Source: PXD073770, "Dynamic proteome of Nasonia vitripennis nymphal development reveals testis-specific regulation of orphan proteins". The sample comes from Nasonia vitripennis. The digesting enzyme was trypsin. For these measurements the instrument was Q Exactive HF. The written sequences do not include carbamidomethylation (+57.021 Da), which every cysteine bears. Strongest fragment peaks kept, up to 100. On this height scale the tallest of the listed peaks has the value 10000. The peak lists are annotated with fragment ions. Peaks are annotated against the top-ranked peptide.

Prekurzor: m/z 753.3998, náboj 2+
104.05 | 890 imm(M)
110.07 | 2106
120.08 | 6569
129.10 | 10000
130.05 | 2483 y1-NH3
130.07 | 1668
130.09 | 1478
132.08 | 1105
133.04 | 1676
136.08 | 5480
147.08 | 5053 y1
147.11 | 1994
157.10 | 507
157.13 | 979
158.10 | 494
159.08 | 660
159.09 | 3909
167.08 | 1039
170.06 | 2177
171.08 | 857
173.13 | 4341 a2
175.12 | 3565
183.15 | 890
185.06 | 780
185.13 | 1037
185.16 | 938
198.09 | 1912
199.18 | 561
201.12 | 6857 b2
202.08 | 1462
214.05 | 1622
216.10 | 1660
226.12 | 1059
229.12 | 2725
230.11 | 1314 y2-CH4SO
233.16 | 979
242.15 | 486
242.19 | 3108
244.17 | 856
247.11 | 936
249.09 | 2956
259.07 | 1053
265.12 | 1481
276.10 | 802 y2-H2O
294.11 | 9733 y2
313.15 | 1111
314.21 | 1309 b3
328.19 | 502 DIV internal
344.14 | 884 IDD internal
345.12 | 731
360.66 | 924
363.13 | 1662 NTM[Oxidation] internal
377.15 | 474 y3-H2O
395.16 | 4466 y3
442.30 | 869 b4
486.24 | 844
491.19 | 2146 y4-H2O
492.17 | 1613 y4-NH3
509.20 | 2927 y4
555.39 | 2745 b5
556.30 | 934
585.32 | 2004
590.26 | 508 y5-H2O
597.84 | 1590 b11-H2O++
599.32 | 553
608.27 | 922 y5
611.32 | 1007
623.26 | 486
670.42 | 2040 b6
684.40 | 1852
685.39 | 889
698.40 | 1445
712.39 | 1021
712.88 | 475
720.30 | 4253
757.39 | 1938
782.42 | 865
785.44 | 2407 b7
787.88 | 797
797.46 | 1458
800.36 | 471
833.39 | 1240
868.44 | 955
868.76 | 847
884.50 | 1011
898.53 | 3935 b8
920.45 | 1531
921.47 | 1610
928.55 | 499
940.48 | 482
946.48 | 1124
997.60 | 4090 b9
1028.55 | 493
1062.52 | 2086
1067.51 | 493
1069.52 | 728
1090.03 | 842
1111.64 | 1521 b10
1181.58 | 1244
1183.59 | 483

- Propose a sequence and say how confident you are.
  SILKIDDIVNTM[Oxidation]Q (prob. 99%)

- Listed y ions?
  y1, y2, y3, y4 and y5.

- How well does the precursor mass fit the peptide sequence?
  Since the calculated m/z is 753.3976, the error works out to +2.9 ppm.